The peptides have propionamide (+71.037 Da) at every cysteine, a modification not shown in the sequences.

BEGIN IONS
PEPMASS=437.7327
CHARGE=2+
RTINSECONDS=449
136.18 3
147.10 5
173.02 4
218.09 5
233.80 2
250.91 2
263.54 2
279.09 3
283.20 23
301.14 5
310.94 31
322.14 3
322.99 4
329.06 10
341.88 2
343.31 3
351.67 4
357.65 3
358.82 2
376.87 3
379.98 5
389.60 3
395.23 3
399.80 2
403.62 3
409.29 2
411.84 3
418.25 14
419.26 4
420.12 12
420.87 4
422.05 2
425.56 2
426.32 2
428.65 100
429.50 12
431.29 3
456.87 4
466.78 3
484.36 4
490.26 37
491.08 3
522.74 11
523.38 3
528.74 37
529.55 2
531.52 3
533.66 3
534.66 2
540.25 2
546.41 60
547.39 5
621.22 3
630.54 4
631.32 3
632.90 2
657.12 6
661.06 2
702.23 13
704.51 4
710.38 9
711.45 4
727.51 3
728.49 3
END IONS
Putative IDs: {"QEAEAKAK": 0.35, "other": 0.65}
Peak identities: 147.10 (y1); 218.09 (y2); 301.14 (a3); 310.94 (b3-H2O); 329.06 (b3); 428.65 (precursor-H2O²⁺); 546.41 (y5); 547.39 (y5 M+1); 657.12 (b6); 710.38 (b7-H2O); 711.45 (b7-H2O M+1)

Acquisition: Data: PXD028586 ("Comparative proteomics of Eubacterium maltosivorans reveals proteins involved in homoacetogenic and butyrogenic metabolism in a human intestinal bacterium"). Sample species: Eubacterium maltosivorans. Eubacterium maltosivorans, a human intestinal acetogen, was grown on lactate plus acetate, on H2/CO2, or on glucose to find proteins involved in lactate use and in the Wood-Ljungdahl pathway. Cell proteomes from each growth condition (three biological replicates each) were compared. Cells harvested at late exponential phase; in-stage-tip preparation with DTT reduction, acrylamide alkylation, on-tip trypsin digestion on C18 membranes; nanoLC-MS/MS on an LTQ-Orbitrap XL. Recorded for this sample: material: cells; time: late exponential phase. The digest was prepared with trypsin. Fragmentation = CID. Fragments were measured at unit resolution, so match them within 0.5 m/z.